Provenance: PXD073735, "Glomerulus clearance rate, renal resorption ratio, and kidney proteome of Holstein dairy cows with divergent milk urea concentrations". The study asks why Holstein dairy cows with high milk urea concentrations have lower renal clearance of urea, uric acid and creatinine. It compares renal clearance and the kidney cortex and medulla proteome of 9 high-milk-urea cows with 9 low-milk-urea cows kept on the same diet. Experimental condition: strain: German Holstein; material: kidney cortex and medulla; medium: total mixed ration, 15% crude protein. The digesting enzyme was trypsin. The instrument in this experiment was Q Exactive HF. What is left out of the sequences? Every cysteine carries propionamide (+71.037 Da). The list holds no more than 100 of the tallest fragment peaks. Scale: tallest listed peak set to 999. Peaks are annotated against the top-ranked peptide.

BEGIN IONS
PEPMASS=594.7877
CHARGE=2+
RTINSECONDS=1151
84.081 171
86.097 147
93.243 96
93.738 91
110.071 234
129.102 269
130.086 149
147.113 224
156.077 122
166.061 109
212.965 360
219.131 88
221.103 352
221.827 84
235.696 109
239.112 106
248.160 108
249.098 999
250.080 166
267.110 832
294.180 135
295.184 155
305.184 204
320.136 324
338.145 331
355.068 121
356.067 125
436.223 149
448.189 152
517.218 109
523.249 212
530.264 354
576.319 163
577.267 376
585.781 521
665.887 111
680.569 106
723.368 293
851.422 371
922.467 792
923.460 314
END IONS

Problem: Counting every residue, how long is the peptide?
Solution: Peptide length = 11 residues.

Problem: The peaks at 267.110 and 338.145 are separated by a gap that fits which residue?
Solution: Delta = 71.035; match: alanine (A) (residue mass 71.037).

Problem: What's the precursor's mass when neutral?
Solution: 1187.561 Da, which is the difference m/z − 1.00728 multiplied by 2.

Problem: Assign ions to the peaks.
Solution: 147.113 = y1; 248.160 = y2; 305.184 = y3; 436.223 = y4; 523.249 = y5; 723.368 = y7; 851.422 = y8; 922.467 = y9; 530.264 = y10^2+; 267.110 = b2; 338.145 = b3; 129.102 = y1-18; 130.086 = y1-17; 249.098 = b2-18; 320.136 = b3-18; 448.189 = b4-18; 239.112 = a2; 585.781 = parent-18^2+; 84.081 = immonium K-17; 86.097 = immonium L/I; 110.071 = immonium H

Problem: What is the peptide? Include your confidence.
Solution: EHAQSLSMGTK [high]

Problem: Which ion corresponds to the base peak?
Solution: m/z 249.098 is labelled b2-18, which refers to the first 2 residues (EH), charge 1+ after loss of water.

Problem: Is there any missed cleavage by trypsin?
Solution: Zero.